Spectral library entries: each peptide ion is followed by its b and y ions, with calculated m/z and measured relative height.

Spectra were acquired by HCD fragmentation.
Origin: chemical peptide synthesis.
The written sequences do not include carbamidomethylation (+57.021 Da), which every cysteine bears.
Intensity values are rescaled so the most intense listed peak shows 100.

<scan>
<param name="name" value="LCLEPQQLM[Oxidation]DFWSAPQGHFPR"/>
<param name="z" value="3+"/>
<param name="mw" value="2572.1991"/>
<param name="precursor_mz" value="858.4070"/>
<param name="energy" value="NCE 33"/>
<mzs>175.119 272.172 274.122 387.206 419.240 419.720 455.238 498.754 516.249 556.299 613.320 665.328 722.841 741.360 741.379 796.359 838.432 852.901 869.419 909.469 916.930 996.501 1029.486 1182.580 1329.649 1444.676 1591.711 1704.795</mzs>
<intensities>7 26 100 31 17 20 4 2 16 7 15 9 2 6 6 3 82 3 3 23 4 42 37 23 11 11 5 3</intensities>
<ann>"y1" "y2" "b2" "b3" "y3" "y7++" "y8++" "y9++" "b4" "y4" "y5" "y11++" "y12++" "b6" "y6" "y13++" "y7" "y14++" "b7" "y8" "y15++" "y9" "y17++" "y10" "y11" "y12" "y13" "y14"</ann>
</scan>

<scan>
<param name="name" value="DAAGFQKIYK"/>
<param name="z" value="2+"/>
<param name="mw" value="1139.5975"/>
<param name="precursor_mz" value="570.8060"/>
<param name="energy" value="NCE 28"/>
<mzs>147.113 187.071 258.108 310.176 315.130 413.745 423.260 442.255 462.198 477.774 513.293 551.355 590.257 679.414 718.352 826.482 831.436 883.504 954.541 994.499</mzs>
<intensities>32 77 21 40 12 7 11 37 7 100 31 14 6 23 9 22 33 85 48 21</intensities>
<ann>"y1" "b2" "b3" "y2" "b4" "y6++" "y3" "y7++" "b5" "y8++" "y9++" "y4" "b6" "y5" "b7" "y6" "b8" "y7" "y8" "b9"</ann>
</scan>

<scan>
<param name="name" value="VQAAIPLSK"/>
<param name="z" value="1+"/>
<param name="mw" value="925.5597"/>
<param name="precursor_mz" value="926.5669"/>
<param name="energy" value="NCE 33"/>
<mzs>147.113 228.134 234.145 299.171 347.229 370.208 444.282 483.293 557.366 580.345 628.403 699.440</mzs>
<intensities>1 13 21 26 5 38 100 6 6 3 1 3</intensities>
<ann>"y1" "b2" "y2" "b3" "y3" "b4" "y4" "b5" "y5" "b6" "y6" "y7"</ann>
</scan>

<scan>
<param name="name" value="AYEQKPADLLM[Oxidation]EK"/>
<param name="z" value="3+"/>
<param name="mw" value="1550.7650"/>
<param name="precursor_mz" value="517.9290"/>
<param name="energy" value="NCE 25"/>
<mzs>147.113 212.099 235.108 268.641 276.155 310.656 325.183 364.150 382.697 394.701 423.191 452.214 466.742 492.209 508.756 530.789 536.275 565.298 594.818 620.304 638.816 649.359 659.340 717.357 740.871 764.386 788.394 835.423 903.421 932.476 1016.505 1060.571</mzs>
<intensities>1 1 36 1 1 1 2 4 1 1 5 1 5 1 1 14 11 1 16 1 1 8 100 1 25 5 1 2 2 24 1 2</intensities>
<ann>"y1" "y3++" "b2" "y4++" "y2" "b5++" "y5++" "b3" "y6++" "b7++" "y3" "b8++" "y8++" "b4" "b9++" "y9++" "y4" "b10++" "y10++" "b5" "b11++" "y5" "y11++" "b6" "y12++" "y6" "b7" "y7" "b8" "y8" "b9" "y9"</ann>
</scan>

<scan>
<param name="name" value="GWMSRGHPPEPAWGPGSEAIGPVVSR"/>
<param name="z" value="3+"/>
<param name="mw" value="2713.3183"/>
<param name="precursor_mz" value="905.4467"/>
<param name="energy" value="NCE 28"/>
<mzs>175.119 244.108 262.151 361.219 406.685 455.211 503.737 557.341 568.259 584.820 613.330 614.362 616.785 618.282 652.304 675.303 706.370 727.446 745.343 773.854 790.415 798.483 812.362 822.380 850.891 894.407 903.463 909.415 927.526 951.989 958.928 994.447 1014.558 1020.518 1071.579 1079.500 1135.510 1168.632 1177.560 1225.654 1236.116 1303.600 1411.733 1482.770 1489.679 1546.701 1579.823 1805.918</mzs>
<intensities>5 3 4 2 4 8 3 8 31 15 6 30 7 4 27 2 3 15 15 24 11 17 100 2 3 4 2 5 8 71 6 7 8 1 9 4 22 34 2 46 1 7 12 3 5 5 11 2</intensities>
<ann>"y1" "b2" "y2" "y3" "b7++" "b8++" "b9++" "y5" "b10++" "y12++" "y13++" "y6" "b11++" "b5" "b12++" "b6" "y14++" "y7" "b13++" "b14++" "y16++" "y8" "b7" "b15++" "b16++" "b17++" "y18++" "b8" "y9" "y19++" "b18++" "b19++" "y10" "y20++" "y11" "b21++" "b10" "y12" "b23++" "y13" "y24++" "b12" "y14" "y15" "b13" "b14" "y16" "y18"</ann>
</scan>

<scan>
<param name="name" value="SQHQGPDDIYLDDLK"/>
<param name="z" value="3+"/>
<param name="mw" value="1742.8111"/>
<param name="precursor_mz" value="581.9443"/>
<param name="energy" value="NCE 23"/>
<mzs>147.113 216.098 260.197 302.171 318.148 353.157 375.224 375.662 383.703 433.175 440.245 481.215 489.717 490.251 497.758 538.237 571.249 603.335 603.798 627.791 632.309 685.305 696.338 742.818 750.317 764.868 766.398 799.360 865.344 879.482 978.428 994.509 1109.536 1141.491</mzs>
<intensities>3 2 11 2 1 3 2 7 24 41 6 12 34 16 1 3 14 49 4 4 2 1 1 6 5 6 100 1 37 7 22 4 2 3</intensities>
<ann>"y1" "b2" "y2" "y5++" "b6++" "b3" "y3" "b7++" "y6++" "b8++" "y7++" "b4" "b9++" "y4" "y8++" "b5" "b10++" "y5" "y10++" "b11++" "y11++" "b12++" "y12++" "b13++" "b7" "y13++" "y6" "b14++" "b8" "y7" "b9" "y8" "y9" "b10"</ann>
</scan>

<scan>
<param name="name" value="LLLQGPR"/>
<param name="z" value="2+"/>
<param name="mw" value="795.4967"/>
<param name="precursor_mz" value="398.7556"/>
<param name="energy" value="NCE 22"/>
<mzs>227.175 272.172 285.672 329.193 340.259 342.214 457.252 468.318 570.336 683.420</mzs>
<intensities>48 2 14 20 6 7 35 3 100 18</intensities>
<ann>"b2" "y2" "y5++" "y3" "b3" "y6++" "y4" "b4" "y5" "y6"</ann>
</scan>